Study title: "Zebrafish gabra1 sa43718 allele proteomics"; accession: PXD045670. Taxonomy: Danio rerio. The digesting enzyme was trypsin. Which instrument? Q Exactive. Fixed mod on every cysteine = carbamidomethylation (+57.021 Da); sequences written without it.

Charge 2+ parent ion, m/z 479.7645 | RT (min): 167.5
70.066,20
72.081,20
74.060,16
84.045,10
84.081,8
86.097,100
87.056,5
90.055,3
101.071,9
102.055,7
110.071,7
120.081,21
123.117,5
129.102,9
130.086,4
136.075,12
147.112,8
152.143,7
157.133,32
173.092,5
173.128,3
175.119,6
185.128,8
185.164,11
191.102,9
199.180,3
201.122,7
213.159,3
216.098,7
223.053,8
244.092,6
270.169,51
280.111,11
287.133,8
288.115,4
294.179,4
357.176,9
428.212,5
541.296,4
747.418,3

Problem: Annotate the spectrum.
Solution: 90.06 y1+ +A, 191.10 y2+ +T, 185.13 b2+ +AI, 428.21 b4+ +QD, 541.30 b5+ +L, 173.09 y2-H2O+, 287.13 y3-H2O+, 288.12 y3-NH3+, 157.13 a2+, 357.18 internal IQD, 74.06 imm T, 84.05 imm Q-NH3, 86.10 imm L/I, 87.06 imm N, 101.07 imm Q

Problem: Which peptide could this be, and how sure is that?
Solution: AIQDLLNTA
ID confidence: 98%

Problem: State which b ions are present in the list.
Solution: b2, b4 and b5.